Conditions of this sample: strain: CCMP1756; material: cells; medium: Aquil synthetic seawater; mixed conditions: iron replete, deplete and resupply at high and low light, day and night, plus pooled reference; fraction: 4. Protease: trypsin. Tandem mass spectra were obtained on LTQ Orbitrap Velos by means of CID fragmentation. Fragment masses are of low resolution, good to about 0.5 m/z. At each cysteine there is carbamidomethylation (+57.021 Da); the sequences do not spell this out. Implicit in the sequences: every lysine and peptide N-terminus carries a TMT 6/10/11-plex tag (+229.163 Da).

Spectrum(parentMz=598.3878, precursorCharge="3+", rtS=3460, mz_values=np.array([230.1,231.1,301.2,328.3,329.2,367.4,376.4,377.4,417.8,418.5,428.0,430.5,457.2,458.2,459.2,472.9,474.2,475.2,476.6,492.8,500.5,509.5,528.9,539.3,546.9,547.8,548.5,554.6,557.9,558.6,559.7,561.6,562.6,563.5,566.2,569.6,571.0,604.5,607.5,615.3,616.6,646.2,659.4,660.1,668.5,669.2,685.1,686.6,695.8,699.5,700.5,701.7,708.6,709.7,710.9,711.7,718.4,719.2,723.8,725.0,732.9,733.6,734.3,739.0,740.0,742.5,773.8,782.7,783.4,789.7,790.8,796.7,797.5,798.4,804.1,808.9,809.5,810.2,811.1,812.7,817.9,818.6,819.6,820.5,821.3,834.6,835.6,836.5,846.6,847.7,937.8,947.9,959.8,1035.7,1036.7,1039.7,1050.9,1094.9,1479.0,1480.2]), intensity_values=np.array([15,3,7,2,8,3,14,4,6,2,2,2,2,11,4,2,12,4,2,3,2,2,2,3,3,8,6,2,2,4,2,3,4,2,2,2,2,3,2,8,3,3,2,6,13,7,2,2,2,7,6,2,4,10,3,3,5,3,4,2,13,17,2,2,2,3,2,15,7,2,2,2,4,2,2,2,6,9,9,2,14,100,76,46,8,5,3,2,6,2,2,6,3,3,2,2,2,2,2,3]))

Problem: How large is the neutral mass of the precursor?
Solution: By the relation M = (m/z − 1.00728) × 3, M is 1792.142 Da.

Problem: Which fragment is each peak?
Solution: {"376.4": "y1", "733.6": "y2", "834.6": "y3", "947.9": "y4", "474.2": "y4²⁺", "547.8": "y5²⁺", "604.5": "y6²⁺", "668.5": "y7²⁺", "732.9": "y8²⁺", "329.2": "b1", "458.2": "b2", "699.5": "b4", "846.6": "b5", "709.7": "b8²⁺", "301.2": "a1", "377.4": "y1 13C", "459.2": "b2 13C", "835.6": "y3 13C", "847.7": "b5 13C"}

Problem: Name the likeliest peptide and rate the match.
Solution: VEQLFLTKK
Posterior probability: 0.99

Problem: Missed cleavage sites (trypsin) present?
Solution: 1 missed: after K8.

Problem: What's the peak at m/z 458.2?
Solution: For m/z 458.2, the assignment is b2: the first 2 residues (VE), charge 1+.